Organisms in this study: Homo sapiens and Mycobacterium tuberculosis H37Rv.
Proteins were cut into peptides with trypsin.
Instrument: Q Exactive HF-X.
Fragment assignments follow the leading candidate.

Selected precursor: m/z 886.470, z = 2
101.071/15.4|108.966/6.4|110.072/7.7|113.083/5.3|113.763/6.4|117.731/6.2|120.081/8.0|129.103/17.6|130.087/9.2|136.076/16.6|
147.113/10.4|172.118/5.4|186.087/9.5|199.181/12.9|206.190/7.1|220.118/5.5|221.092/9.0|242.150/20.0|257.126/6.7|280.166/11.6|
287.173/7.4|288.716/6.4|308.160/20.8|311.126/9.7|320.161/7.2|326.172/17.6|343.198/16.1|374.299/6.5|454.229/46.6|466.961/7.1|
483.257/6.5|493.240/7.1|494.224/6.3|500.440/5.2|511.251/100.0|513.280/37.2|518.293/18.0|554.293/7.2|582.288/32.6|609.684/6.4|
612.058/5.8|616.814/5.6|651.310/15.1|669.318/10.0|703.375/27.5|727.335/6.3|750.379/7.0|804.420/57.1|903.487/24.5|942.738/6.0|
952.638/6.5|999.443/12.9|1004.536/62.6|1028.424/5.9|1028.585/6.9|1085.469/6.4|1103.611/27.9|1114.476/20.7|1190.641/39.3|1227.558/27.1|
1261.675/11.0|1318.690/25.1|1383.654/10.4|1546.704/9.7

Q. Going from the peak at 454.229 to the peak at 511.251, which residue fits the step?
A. A gap of 57.022 fits glycine (G), residue mass 57.021.

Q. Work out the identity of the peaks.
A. 101.071 -> imm Q | 129.103 -> y1-H2O | 130.087 -> y1-NH3 | 147.113 -> y1 | 186.087 -> int. QG | 242.150 -> int. LQ | 257.126 -> int. QGA | 308.160 -> b3-H2O | 326.172 -> b3 | 343.198 -> int. TLQ | 454.229 -> b4 | 483.257 -> a5 | 493.240 -> b5-H2O | 494.224 -> b5-NH3 | 511.251 -> b5 | 518.293 -> y5 | 554.293 -> a6 | 582.288 -> b6 | 651.310 -> b7-H2O | 669.318 -> b7 | 703.375 -> y7 | 750.379 -> b8-H2O | 804.420 -> y8 | 903.487 -> y9 | 1004.536 -> y10 | 1103.611 -> y11 | 1190.641 -> y12 | 1261.675 -> y13 | 1318.690 -> y14

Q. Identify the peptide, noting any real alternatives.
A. (-17.03)-QTLQGASVTVTGQGNSLK, 90%

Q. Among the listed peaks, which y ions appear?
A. y1, y5, y7, y8, y9, y10, y11, y12, y13 and y14.

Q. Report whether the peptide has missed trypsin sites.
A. Zero missed sites.

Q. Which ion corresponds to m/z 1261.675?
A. m/z 1261.675 corresponds to y13, i.e. the last 13 residues (ASVTVTGQGNSLK), charge 1+.